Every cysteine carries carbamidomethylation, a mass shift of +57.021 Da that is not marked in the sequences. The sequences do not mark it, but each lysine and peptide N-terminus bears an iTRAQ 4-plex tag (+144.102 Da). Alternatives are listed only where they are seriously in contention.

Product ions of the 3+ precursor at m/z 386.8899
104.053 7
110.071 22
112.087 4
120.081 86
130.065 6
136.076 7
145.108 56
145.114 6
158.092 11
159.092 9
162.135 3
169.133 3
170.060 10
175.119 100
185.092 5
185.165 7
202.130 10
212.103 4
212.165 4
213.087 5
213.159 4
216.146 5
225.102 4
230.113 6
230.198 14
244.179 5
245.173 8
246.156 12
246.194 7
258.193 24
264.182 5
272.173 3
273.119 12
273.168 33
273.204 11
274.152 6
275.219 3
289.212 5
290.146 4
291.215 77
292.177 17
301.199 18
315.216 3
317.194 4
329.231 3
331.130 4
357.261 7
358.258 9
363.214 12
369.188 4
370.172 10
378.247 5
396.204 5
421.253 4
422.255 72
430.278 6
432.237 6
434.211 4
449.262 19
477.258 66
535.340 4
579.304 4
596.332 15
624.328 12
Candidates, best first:
  FANFLMK: confident
Elemental formula: C50[13C]6H87N11[15N]2O11S
Calculated mass: 1157.6511 Da
Intensity explained: 49%
Protein: Cilia- and flagella-associated protein 44 (Cfap44, E9Q5M6)
Location: 1470-1476
Protein's organism: Mus musculus
Measured neutral mass: 1157.648 Da
Stretches of unproven order: none
Peak identities:
104.053 7 imm(M)
110.071 22 ?
112.087 4 ?
120.081 86 imm(F)
130.065 6 ?
136.076 7 ?
145.108 56 whole tag
145.114 6 ?
158.092 11 ?
159.092 9 ?
162.135 3 ?
169.133 3 ?
170.060 10 ?
175.119 100 ?
185.092 5 ?
185.165 7 ?
202.130 10 ?
212.103 4 ?
212.165 4 ?
213.087 5 ?
213.159 4 ?
216.146 5 ?
225.102 4 ?
230.113 6 ?
230.198 14 ?
244.179 5 ?
245.173 8 ?
246.156 12 ?
246.194 7 ?
258.193 24 ?
264.182 5 a1
272.173 3 ?
273.119 12 ?
273.168 33 ?
273.204 11 y1-H2O
274.152 6 ?
275.219 3 ?
289.212 5 ?
290.146 4 ?
291.215 77 y1
292.177 17 b1
301.199 18 ?
315.216 3 ?
317.194 4 ?
329.231 3 ?
331.130 4 ?
357.261 7 ?
358.258 9 ?
363.214 12 b2
369.188 4 ?
370.172 10 ?
378.247 5 ?
396.204 5 ?
421.253 4 ?
422.255 72 y2
430.278 6 ?
432.237 6 ?
434.211 4 ?
449.262 19 a3
477.258 66 b3
535.340 4 y3
579.304 4 ?
596.332 15 a4
624.328 12 b4

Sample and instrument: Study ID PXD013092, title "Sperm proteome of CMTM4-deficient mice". The biological source of the sample is Mus musculus. The sample: material: sperm; itraq mix: Cmtm4 knockout and wild type. The enzyme used for digestion was trypsin. Acquisition was done on Q Exactive.